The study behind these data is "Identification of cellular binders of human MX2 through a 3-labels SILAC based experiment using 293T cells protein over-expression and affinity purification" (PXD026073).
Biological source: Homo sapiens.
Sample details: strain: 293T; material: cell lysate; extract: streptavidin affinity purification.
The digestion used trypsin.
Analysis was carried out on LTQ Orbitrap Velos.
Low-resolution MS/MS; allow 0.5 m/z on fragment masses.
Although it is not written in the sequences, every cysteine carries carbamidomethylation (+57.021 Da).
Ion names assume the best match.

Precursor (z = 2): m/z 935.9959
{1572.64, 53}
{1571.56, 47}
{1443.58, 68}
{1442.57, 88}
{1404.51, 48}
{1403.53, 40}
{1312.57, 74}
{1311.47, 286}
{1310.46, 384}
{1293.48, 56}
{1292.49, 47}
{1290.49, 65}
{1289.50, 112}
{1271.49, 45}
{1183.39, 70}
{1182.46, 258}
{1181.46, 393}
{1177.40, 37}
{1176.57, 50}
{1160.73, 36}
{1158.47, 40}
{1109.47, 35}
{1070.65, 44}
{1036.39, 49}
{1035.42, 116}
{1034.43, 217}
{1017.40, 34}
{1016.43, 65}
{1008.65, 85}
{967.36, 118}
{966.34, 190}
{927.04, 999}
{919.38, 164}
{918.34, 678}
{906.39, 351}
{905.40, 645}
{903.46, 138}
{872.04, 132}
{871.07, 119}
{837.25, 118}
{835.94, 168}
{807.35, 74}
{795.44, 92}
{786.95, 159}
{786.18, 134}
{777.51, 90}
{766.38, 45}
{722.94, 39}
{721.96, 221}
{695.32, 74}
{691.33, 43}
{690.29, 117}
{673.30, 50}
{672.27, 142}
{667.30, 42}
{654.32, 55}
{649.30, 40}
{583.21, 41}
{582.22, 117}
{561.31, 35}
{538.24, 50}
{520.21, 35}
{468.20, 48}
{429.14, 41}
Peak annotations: b4 429.14; y3 468.20; b5 561.31; y4 582.22; y4 isotope 583.21; b6-H2O 672.27; b6 690.29; b6 isotope 691.33; y5 695.32; y11^2 721.96; y12-H2O^2 777.51; b13^2 795.44; y13^2 835.94; b7 837.25; y7 905.40; y7 isotope 906.39; parent-H2O^2 927.04; b8 966.34; b8 isotope 967.36; y8-H2O 1016.43; y8 1034.43; y8 isotope 1035.42; b10-H2O 1158.47; b10 1176.57; b10 isotope 1177.40; y9 1181.46; y9 isotope 1182.46; b11-H2O 1271.49; b11 1289.50; b11 isotope 1290.49; y10-H2O 1292.49; y10-NH3 1293.48; y10 1310.46; y10 isotope 1311.47; b12 1403.53; y11 1442.57; y11 isotope 1443.58; b13-NH3 1572.64
Likeliest peptide: EAVEK[+4.0251]EFEPLLNWMK[+4.0251], high, 99%
Mods: a SILAC label on K5 and a SILAC label on K15
Elemental formula: C86H123[2H]8N19O25S
Precursor error: -0.7 ppm
Bond coverage: 10 of 14
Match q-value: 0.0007
Source protein: Endoplasmin (HSP90B1, P14625)
Protein positions: 609-623
Species: Homo sapiens
Measured neutral mass: 1869.977 Da
Stretches of unproven order: E1-A2, V3-E4, P9-L10, M14-K15